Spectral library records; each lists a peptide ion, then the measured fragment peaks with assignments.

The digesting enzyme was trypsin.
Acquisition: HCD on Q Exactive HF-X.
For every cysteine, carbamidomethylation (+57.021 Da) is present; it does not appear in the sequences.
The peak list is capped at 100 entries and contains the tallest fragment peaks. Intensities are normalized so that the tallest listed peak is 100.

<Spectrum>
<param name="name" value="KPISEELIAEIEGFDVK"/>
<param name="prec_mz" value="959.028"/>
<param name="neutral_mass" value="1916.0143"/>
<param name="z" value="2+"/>
<productMz>101.073 106.555 106.611 120.083 129.104 130.088 133.088 136.077 143.083 143.120 147.115 155.072 171.115 177.115 183.152 187.074 200.106 201.090 214.121 216.102 226.158 228.138 242.152 246.185 260.201 276.161 299.176 300.928 313.194 321.233 339.243 361.213 370.213 373.187 377.208 423.267 486.272 492.237 506.257 525.764 534.766 551.325 565.305 577.311 591.310 605.324 617.822 618.323 626.828 633.345 648.350 653.344 662.348 681.812 684.367 694.351 697.867 733.384 797.452 807.441 820.419 846.950 847.456 848.437 849.429 910.532 916.501 926.531 927.025 932.534 935.446 950.024 951.010 981.571 1007.516 1011.508 1050.470 1068.524 1082.597 1110.623 1120.602 1144.602 1153.615 1181.521 1183.518 1252.560 1272.737 1323.695 1324.693 1325.718 1362.650 1363.582 1380.621 1394.727 1479.695 1493.808 1550.713 1551.720 1578.811 1671.875</productMz>
<h>14 11 9 27 48 17 33 30 13 14 44 16 16 14 9 10 13 11 17 12 12 22 15 38 9 13 22 26 13 15 18 11 9 10 33 10 10 49 10 9 53 9 16 19 59 29 9 9 100 24 9 10 47 11 12 11 25 12 17 13 29 13 16 29 13 16 14 26 37 11 31 39 18 10 26 21 44 78 10 15 13 10 10 81 16 79 9 20 23 13 11 35 28 35 15 19 9 9 15 9</h>
<ion>"" "" "" "immonium F" "y1-H2O" "y1-NH3" "" "" "" "" "y1" "" "" "" "" "" "" "" "" "" "b2" "" "" "y2" "" "" "" "" "" "b3-H2O" "b3" "y3" "" "" "" "" "" "" "" "" "" "" "y5" "" "" "" "" "" "" "" "" "" "" "" "b6" "y6" "" "" "b7" "y7" "" "" "" "" "" "b8" "" "" "" "" "" "precursor-H2O^2+" "" "b9" "y9" "" "" "" "" "b10" "y10" "" "" "" "" "" "" "" "" "" "" "" "" "" "" "" "" "" "y14" "b15"</ion>
</Spectrum>
Est. probability: 0.98

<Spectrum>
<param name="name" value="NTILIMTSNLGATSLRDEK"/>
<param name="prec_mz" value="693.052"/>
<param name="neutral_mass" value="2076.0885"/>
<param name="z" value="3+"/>
<productMz>110.073 111.046 120.083 129.068 129.104 130.088 131.072 133.088 136.078 143.084 147.115 155.072 157.136 171.079 173.058 173.130 175.099 175.121 177.115 185.131 185.167 187.146 188.105 198.090 199.098 199.183 204.137 215.142 216.101 217.107 217.139 223.111 227.178 234.148 243.125 251.106 258.148 261.136 276.159 283.180 287.153 292.169 300.159 301.194 305.164 311.175 329.186 331.179 375.205 402.252 442.273 524.800 525.303 542.801 543.302 547.270 549.322 600.314 600.816 606.333 606.835 645.846 661.848 662.356 663.421 670.854 671.357 675.393 678.365 683.852 684.349 696.368 706.386 747.410 752.886 761.890 791.451 809.436 818.433 843.442 848.456 856.529 864.443 866.469 874.975 883.443 913.976 919.494 920.495 931.520 971.502 976.519 1048.589 1089.607 1174.528 1199.618 1200.626 1290.682 1391.724 1522.771</productMz>
<h>8 11 9 7 100 8 9 83 34 10 19 38 31 16 23 8 7 16 33 14 15 8 37 34 10 25 20 8 64 7 7 55 30 8 8 22 15 21 22 20 12 23 33 12 8 45 54 9 8 9 22 19 24 12 13 7 19 13 14 27 32 10 18 26 9 10 26 13 11 15 17 32 24 10 8 61 30 7 57 8 17 13 9 8 66 9 12 10 63 26 17 52 11 13 8 9 10 11 10 8</h>
<ion>"" "" "" "" "y1-H2O" "y1-NH3" "" "" "" "" "y1" "" "" "" "" "" "" "" "" "" "" "" "a2" "b2-H2O" "" "" "" "" "b2" "" "" "" "" "" "" "" "y2-H2O" "" "y2" "" "" "" "" "a3" "" "b3-H2O" "b3" "" "" "" "b4" "" "" "" "" "" "" "" "" "" "" "y12^2+" "" "" "" "" "" "" "" "" "" "y13^2+" "" "y6" "y14-H2O^2+" "y14^2+" "" "" "y15^2+" "" "y7" "" "" "y16-NH3^2+" "y16^2+" "" "" "y8" "" "y17^2+" "b9-NH3" "y9" "" "y10" "" "" "" "y12" "y13" "y14"</ion>
</Spectrum>
Est. probability: 0.90

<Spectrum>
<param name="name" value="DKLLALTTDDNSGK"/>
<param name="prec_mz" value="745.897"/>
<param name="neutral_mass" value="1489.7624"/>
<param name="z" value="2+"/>
<productMz>101.073 102.057 120.083 129.104 130.088 136.077 142.125 147.115 175.122 183.115 184.111 187.147 197.131 199.183 201.090 201.126 203.105 204.136 209.095 212.106 215.142 226.122 227.179 228.138 229.121 231.100 244.097 244.132 251.126 258.148 260.200 270.184 276.159 291.170 298.218 300.936 318.155 326.174 329.223 339.207 340.192 341.150 355.129 357.218 382.217 383.271 390.204 405.215 410.246 428.256 442.310 453.278 454.310 470.304 481.284 503.290 513.346 520.243 528.334 541.343 607.800 635.273 645.851 654.428 657.381 666.354 674.331 688.382 707.682 712.893 717.410 728.405 736.311 736.899 739.705 755.475 761.365 770.467 780.403 780.917 781.409 837.370 874.457 883.550 943.470 944.467 950.455 1003.488 1021.494 1059.484 1117.540 1126.634 1134.578 1145.515 1146.530 1214.595 1247.667 1257.572 1275.572 1376.612</productMz>
<h>6 8 5 50 11 23 13 23 5 6 5 42 29 8 6 6 13 8 10 7 33 43 10 5 6 15 8 52 8 10 7 13 11 7 5 7 6 11 10 43 9 7 5 57 6 13 22 16 5 13 12 7 7 37 9 13 9 17 24 28 26 10 5 19 12 8 9 8 7 6 7 7 24 18 5 5 16 17 11 6 17 65 8 8 7 14 66 10 100 10 8 5 68 8 31 9 32 5 27 14</h>
<ion>"" "" "" "y1-H2O" "y1-NH3" "" "" "y1" "" "" "" "" "" "LL-CO internal" "" "" "TT internal" "y2" "" "" "" "b2-H2O" "LL internal" "" "" "" "" "b2" "" "" "" "" "" "y3" "LLA internal" "" "" "" "a3" "b3-H2O" "b3-NH3" "" "" "b3" "" "" "" "y4" "" "" "a4" "b4-NH3" "" "b4" "" "" "a5" "y5" "" "b5" "" "y6" "" "b6" "" "" "" "y13^2+" "" "" "" "" "" "precursor-H2O^2+" "" "b7" "" "" "" "" "" "y8" "" "" "" "" "y9" "y10-H2O" "y10" "" "" "" "y11" "" "" "" "y12" "" "" ""</ion>
</Spectrum>
Est. probability: 0.99

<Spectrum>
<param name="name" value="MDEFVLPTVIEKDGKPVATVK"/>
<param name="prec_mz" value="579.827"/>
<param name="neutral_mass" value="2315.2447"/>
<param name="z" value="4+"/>
<productMz>103.500 103.611 104.055 120.083 129.104 130.088 136.078 147.115 157.135 169.136 171.115 173.131 174.061 181.100 185.167 186.126 199.112 199.183 201.072 201.126 204.137 213.162 215.142 217.085 217.140 219.083 219.152 227.178 243.137 245.080 245.135 247.078 247.147 249.126 263.145 277.122 280.171 298.179 307.702 317.223 318.153 340.264 358.181 372.181 376.122 376.191 392.151 400.263 411.264 418.271 430.308 431.239 457.279 457.778 465.767 466.269 472.278 472.780 491.219 501.224 522.325 523.193 527.985 559.358 560.355 565.682 586.337 594.269 595.276 614.307 614.398 615.308 622.262 642.888 688.397 689.400 692.427 698.846 718.426 727.399 728.401 742.948 747.941 763.364 782.472 783.458 791.475 817.440 818.444 820.437 839.016 848.016 897.553 913.543 914.545 930.527 931.529 1042.643 1044.616 1171.683</productMz>
<h>4 2 12 10 8 3 2 6 3 4 3 2 2 2 11 3 4 100 4 2 12 6 5 3 7 12 5 54 7 8 2 12 5 3 4 5 3 4 3 7 11 3 3 3 8 3 8 2 2 2 3 2 8 9 2 8 6 6 5 4 2 5 13 2 3 3 3 2 2 5 8 7 4 5 8 11 5 4 2 3 7 7 3 10 5 3 31 11 27 3 2 8 4 7 9 23 90 2 9 2</h>
<ion>"" "" "immonium M" "immonium F" "y1-H2O" "y1-NH3" "" "y1" "" "" "" "" "" "" "" "" "" "" "" "y4-NH3^2+" "" "" "" "" "" "a2" "" "" "" "" "" "b2" "" "" "" "" "PTV-H2O internal" "PTV internal" "y6^2+" "" "" "" "EFV-H2O internal" "" "b3" "EFV internal" "DEF internal" "y8^2+" "VLPT internal" "y4" "" "" "" "y9^2+" "" "" "" "" "DEFV internal" "" "" "b4" "y15^3+" "" "" "y16^3+" "" "a5" "" "" "y6" "" "b5" "y12^2+" "" "" "y13^2+" "" "" "" "" "y14^2+" "" "" "y15-H2O^2+" "" "y15^2+" "" "" "" "y16-H2O^2+" "y16^2+" "y17^2+" "" "y9" "" "" "y10" "" "y11"</ion>
</Spectrum>
Est. probability: 0.99